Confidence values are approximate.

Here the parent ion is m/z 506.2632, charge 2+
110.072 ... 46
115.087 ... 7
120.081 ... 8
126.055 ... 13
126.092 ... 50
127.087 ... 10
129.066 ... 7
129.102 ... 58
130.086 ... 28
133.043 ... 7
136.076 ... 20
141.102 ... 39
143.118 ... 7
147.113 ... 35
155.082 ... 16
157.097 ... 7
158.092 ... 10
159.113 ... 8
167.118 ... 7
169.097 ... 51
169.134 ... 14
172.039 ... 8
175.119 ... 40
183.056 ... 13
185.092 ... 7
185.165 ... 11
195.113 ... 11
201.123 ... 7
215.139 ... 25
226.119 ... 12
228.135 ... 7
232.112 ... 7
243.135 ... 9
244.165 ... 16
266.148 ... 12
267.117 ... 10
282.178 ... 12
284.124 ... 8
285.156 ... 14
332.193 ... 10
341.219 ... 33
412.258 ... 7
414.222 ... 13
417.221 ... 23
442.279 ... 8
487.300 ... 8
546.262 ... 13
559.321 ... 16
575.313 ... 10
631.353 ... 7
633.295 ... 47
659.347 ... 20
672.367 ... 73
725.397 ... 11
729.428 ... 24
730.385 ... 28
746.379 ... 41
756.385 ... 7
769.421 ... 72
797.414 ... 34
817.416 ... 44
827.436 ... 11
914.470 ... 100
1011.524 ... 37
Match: PPALSEGAGGR [0.99]
Modifications: none; Elemental formula: C42H70N14O15; Share of listed intensity explained: 28%; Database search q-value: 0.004; Specificity: one end was not made by the enzyme
Ions assigned: y(10) at 914.47, y(7) at 633.30, y(9) at 817.42, y(8) at 746.38, y(1) at 175.12, precursor at 1011.52, y(5) at 417.22, y(6) at 546.26, b(3) at 266.15, b(2) at 195.11, y(1)-NH3 at 158.09, a(2) at 167.12

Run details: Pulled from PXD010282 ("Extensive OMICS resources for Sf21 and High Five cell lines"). The study's record names Spodoptera frugiperda and Trichoplusia ni. Experimental condition: strain: Sf21; material: cells; extract: tryptic peptides, high pH reversed-phase prefractionated; method: MaxQuant Andromeda peak list, HCD FTMS. The peptides come from proteins digested with trypsin. Note that fragments of known charge are reported as if singly charged.